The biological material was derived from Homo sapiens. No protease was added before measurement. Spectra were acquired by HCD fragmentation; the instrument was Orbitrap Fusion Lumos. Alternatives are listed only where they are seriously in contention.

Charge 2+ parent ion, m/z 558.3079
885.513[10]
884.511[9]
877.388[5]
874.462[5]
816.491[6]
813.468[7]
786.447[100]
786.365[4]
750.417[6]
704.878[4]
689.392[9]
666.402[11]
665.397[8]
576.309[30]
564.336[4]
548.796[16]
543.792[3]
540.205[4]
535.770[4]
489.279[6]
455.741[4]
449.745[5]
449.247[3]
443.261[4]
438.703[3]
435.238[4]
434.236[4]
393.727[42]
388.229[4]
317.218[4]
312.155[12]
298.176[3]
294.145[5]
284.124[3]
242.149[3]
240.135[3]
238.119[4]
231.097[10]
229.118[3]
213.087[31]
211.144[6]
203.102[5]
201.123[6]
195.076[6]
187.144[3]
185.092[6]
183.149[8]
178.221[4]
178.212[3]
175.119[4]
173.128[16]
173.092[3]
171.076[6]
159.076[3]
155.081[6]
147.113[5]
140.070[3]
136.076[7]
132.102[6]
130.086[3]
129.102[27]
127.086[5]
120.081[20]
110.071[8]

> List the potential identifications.
ETVPLSTVNR
Conf.: near certain, 99%

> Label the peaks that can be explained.
173.128 -> TV-CO internal; 175.119 -> y1; 183.149 -> PL-CO internal; 201.123 -> TV internal; 203.102 -> a2; 211.144 -> PL internal; 213.087 -> b2-H2O; 231.097 -> b2; 298.176 -> TVP internal; 312.155 -> b3-H2O; 388.229 -> y3; 393.727 -> y7++; 443.261 -> y8++; 489.279 -> y4; 576.309 -> y5; 689.392 -> y6; 786.447 -> y7; 885.513 -> y8

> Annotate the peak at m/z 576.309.
It is y5 at m/z 576.309: the last 5 residues (STVNR), charge 1+.

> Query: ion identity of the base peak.
The peak at m/z 786.447 is the ion y7, which here means the last 7 residues (PLSTVNR), charge 1+.

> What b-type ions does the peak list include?
b2.

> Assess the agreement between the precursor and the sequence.
theoretical_mz=558.3064; error=+2.7 ppm.